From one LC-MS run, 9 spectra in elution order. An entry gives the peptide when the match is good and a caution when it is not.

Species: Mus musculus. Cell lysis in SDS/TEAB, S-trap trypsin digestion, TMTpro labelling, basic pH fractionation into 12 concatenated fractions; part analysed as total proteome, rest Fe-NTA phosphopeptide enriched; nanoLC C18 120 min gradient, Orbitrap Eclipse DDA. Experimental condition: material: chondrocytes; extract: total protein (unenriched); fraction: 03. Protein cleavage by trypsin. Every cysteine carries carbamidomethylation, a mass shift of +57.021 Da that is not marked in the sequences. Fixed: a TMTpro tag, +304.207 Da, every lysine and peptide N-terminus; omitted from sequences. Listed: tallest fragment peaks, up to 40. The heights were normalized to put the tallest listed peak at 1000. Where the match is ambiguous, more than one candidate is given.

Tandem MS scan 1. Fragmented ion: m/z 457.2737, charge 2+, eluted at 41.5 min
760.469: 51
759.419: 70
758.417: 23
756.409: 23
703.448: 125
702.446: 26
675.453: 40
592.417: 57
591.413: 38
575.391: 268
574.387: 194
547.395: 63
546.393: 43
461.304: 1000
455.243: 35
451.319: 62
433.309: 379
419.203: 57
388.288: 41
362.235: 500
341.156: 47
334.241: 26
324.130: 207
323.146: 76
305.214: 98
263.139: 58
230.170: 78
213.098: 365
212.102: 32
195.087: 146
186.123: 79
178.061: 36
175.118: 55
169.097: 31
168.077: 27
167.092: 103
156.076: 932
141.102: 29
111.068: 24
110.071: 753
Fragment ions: no assignments
Proposed peptide: no reliable match

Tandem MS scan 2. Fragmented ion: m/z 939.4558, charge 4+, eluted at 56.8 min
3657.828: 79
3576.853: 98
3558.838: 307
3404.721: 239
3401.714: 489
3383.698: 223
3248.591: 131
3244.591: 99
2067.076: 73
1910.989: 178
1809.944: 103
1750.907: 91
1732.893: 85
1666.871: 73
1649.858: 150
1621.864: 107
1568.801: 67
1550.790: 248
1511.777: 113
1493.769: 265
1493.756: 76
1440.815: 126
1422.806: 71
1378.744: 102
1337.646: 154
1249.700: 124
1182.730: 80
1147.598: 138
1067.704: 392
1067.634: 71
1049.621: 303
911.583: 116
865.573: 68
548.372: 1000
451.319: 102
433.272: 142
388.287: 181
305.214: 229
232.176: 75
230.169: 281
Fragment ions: no assignments
Proposed peptide: no peptide assigned

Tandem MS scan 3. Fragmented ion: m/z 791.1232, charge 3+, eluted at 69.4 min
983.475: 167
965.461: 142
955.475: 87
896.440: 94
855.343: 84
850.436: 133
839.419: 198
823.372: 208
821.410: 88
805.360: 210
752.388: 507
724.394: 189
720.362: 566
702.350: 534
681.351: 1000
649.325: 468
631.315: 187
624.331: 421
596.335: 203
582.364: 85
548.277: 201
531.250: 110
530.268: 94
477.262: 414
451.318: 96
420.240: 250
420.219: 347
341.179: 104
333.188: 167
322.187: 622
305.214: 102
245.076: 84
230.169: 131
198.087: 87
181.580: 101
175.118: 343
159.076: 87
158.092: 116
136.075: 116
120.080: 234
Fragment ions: intact tag (305.214), y1 (451.318)
Proposed peptide: KPEPSTLEISDDK
Probability correct: 40%
Competing matches: KEPQRCTLLVSQFR isolated at M+1, 15%; other, 45%

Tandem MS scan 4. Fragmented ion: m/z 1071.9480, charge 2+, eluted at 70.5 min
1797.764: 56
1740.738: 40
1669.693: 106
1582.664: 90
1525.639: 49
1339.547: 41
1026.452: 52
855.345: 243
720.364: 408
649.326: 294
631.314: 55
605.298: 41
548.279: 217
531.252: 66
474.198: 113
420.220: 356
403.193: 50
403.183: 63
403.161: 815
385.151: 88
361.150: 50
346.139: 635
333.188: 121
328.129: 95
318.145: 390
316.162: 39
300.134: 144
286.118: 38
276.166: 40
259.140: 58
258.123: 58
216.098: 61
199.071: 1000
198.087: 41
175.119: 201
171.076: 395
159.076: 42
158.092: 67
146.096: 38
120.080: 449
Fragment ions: no assignments
Proposed peptide: unidentified

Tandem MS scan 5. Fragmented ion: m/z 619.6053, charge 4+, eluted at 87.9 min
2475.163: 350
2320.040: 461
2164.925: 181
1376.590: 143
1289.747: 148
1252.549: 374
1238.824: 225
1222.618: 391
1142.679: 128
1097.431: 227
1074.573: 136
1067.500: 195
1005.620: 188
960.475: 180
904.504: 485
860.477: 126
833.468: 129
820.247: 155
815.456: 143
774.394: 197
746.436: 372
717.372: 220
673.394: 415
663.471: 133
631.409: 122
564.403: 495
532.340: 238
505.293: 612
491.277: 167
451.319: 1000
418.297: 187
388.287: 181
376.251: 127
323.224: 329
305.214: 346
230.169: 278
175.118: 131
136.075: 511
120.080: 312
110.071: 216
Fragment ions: no assignments
Proposed peptide: not identified
A peptide near this m/z would explain some peaks: QVVDSAYEVIK/3 at m/z 620.36, with y1 (451.319), b2 (532.340), y2 (564.403), b3 (631.409), y3 (663.471), b4 (746.436), b5 (833.468), b6 (904.504)

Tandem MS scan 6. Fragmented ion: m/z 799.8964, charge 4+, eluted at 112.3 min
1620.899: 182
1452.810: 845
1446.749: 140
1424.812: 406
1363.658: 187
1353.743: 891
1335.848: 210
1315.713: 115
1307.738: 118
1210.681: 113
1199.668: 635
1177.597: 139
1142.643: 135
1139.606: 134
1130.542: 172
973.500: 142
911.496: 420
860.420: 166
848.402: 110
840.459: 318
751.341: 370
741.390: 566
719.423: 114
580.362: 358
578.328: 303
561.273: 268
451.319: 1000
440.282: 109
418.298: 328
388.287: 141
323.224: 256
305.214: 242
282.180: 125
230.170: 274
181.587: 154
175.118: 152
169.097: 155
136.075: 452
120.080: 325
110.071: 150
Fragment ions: no assignments
Proposed peptide: no reliable match

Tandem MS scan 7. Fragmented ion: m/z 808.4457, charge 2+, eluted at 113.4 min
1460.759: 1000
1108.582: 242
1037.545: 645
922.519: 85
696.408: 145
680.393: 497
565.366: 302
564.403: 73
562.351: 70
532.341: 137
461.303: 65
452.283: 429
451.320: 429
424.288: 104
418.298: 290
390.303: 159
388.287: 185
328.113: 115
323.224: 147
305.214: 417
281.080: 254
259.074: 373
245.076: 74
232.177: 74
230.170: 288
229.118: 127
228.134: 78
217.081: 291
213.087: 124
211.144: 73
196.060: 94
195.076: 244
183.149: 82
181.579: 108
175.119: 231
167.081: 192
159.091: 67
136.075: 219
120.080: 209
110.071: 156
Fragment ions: immonium F (120.080), y1 (175.119), intact tag (305.214), a1 (424.288), b1 (452.283), b2 (565.366), b3 (696.408)
Proposed peptide: FLMFQEEVLR
Probability correct: 45%
Competing matches: other, 55%

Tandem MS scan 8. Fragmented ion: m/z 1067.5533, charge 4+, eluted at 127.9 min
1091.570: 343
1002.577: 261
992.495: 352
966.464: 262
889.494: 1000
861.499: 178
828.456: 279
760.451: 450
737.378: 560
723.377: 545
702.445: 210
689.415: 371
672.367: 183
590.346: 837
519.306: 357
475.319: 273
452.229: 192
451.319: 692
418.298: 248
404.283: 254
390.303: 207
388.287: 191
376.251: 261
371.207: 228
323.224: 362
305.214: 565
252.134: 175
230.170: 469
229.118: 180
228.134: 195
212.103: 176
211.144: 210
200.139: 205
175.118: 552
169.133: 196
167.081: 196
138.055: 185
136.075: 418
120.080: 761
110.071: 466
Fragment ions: immonium F (120.080), y1 (175.118), internal PPG (252.134), intact tag (305.214), b1 (376.251), b2 (475.319), b3 (590.346), b4 (689.415), b5 (760.451), a6 (861.499), b6 (889.494), b7 (1002.577)
Proposed peptide: AVDVAELPVPPGFPPM(+15.99)QGLESAEPSQQSLVGVLETAMR
Probability correct: 30%
Competing matches: AVDVAELPVPPGFPPMQGLESAEPSQQSLVGVLETAM(+15.99)R, 30%; other, 40%

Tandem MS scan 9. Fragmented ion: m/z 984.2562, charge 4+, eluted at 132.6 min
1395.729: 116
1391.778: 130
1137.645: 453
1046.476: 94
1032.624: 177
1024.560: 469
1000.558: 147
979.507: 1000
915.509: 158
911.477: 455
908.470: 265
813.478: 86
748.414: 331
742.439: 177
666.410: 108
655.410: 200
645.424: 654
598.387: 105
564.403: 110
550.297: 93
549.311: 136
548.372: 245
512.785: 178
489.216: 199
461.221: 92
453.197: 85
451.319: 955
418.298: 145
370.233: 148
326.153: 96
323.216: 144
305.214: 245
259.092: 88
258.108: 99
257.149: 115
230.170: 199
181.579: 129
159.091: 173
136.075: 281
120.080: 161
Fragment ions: immonium Y (136.075), internal EE (259.092), intact tag (305.214), y3^2 (323.216), y1 (451.319), internal PPEE (453.197), y2 (548.372), y7^2 (549.311), y3 (645.424), b4 (748.414), b5 (911.477), y6 (1000.558), b6 (1024.560), b7 (1137.645), b9 (1395.729)
Proposed peptide: NITDYLIEEVSAEEEELLGSSGGPPPEEPPK
Probability correct: 90%
Competing matches: none
Elemental formula: C161[13C]14H275N35[15N]4O62; Monoisotopic mass: 3932.9916 Da; Species: Mus musculus; Order taken from the database: N1-D4, V10-P24, P26-E28